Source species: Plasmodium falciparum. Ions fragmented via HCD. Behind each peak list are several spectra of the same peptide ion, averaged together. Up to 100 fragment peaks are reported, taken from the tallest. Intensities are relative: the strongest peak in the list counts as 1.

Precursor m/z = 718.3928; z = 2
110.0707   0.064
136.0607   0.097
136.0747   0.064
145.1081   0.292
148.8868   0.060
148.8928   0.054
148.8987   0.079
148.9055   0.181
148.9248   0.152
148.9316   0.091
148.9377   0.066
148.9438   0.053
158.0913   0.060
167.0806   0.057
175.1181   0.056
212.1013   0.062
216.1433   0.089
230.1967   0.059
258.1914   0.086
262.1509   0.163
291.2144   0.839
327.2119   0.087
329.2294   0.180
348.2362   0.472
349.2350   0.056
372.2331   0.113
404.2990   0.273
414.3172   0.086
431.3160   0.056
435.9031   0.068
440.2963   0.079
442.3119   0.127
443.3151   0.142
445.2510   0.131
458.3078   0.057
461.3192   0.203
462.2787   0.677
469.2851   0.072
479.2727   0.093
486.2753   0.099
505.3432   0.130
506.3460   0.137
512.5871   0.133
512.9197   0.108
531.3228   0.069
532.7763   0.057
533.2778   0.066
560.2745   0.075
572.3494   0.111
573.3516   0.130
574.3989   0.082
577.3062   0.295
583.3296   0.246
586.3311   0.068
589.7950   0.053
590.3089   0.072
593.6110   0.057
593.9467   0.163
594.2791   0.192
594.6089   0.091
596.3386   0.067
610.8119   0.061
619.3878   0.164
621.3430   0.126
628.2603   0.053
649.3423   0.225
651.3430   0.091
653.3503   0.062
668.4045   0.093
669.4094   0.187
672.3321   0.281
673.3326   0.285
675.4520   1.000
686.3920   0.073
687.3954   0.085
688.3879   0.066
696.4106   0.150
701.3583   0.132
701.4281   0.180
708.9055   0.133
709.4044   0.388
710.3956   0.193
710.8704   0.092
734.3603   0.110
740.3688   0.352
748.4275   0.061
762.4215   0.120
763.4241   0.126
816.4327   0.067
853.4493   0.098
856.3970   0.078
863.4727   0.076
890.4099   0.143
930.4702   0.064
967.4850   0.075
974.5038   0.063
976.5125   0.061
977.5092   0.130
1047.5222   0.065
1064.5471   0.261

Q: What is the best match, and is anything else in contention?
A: [iTRAQ4plex]-LNPNLYDNGK[iTRAQ4plex]
Assignment confidence: 0.99
Other possibilities: none close

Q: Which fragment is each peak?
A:
136.0747 → immonium Y
145.1081 → cleaved tag
230.1967 → a1
258.1914 → b1
291.2144 → y1
348.2362 → y2
349.2350 → y2 iso1
372.2331 → b2
445.2510 → y3-NH3
462.2787 → y3
469.2851 → b3
532.7763 → y8++
533.2778 → y8++ iso1
560.2745 → y4-NH3
577.3062 → y4
583.3296 → b4
589.7950 → y9++
696.4106 → b5
740.3688 → y5
853.4493 → y6
967.4850 → y7
974.5038 → b7
1047.5222 → y8-NH3
1064.5471 → y8

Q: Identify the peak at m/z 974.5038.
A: m/z 974.5038, ion b7, the first 7 residues (LNPNLYD), charge 1+.

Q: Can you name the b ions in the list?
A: b1, b2, b3, b4, b5 and b7.

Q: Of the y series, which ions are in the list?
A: y1, y2, y3, y4, y5, y6, y7, y8 and y9.